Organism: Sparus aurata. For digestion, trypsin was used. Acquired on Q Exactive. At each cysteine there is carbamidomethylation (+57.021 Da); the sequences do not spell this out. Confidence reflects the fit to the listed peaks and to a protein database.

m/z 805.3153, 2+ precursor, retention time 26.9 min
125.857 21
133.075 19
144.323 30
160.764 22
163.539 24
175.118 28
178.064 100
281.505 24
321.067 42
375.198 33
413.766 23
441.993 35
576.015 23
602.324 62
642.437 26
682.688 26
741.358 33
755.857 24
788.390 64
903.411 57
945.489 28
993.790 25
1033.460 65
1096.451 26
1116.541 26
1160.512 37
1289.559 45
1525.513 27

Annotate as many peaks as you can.
y1+ 175.118
b2+ 321.067
y3+ 375.198
y5+ 602.324
y7+ 788.390
y8+ 903.411
y11+ 1160.512
y12+ 1289.559

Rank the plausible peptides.
CCEGAEDADINAER (confident)

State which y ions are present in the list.
y1, y3, y5, y7, y8, y11 and y12.

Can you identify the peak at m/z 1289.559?
That's y12+ at m/z 1289.559, in other words the last 12 residues (EGAEDADINAER), charge 1+.